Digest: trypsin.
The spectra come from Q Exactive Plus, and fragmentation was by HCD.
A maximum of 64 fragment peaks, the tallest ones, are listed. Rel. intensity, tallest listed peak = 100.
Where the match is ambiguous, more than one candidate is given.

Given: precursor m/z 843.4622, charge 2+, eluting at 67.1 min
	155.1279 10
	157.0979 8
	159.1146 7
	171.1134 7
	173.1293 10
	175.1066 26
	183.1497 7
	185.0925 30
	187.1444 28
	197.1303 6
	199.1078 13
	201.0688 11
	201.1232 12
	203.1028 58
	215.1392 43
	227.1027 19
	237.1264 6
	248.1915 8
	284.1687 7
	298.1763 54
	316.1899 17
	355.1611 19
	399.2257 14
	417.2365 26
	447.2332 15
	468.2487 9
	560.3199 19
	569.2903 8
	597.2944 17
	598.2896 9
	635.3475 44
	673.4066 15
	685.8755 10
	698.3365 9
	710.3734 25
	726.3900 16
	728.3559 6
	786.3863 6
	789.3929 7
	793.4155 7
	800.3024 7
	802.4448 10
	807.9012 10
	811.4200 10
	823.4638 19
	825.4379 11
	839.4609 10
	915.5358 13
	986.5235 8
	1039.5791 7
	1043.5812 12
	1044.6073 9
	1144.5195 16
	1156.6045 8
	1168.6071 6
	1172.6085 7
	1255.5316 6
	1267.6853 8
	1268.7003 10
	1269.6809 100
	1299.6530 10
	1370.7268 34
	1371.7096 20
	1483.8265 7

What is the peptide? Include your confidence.
TTITPEQLEILYEK[+8.0142]
Confidence: secure, 99%

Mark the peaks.
m/z 155.1279: y1
m/z 171.1134: int. TP-28
m/z 175.1066: a2
m/z 185.0925: b2-18
m/z 187.1444: int. TI-28
m/z 197.1303: int. TI-18
m/z 199.1078: int. TP
m/z 203.1028: b2
m/z 215.1392: int. TI
m/z 227.1027: int. PE
m/z 284.1687: y2
m/z 298.1763: b3-18
m/z 316.1899: b3
m/z 355.1611: int. PEQ
m/z 399.2257: b4-18
m/z 417.2365: b4
m/z 447.2332: y3
m/z 468.2487: int. PEQL
m/z 560.3199: y4
m/z 597.2944: int. PEQLE
m/z 635.3475: y10(2+)
m/z 673.4066: y5
m/z 685.8755: y11(2+)
m/z 710.3734: int. PEQLEI
m/z 802.4448: y6
m/z 915.5358: y7
m/z 1043.5812: y8
m/z 1172.6085: y9
m/z 1269.6809: y10
m/z 1370.7268: y11
m/z 1483.8265: y12

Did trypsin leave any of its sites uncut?
None present.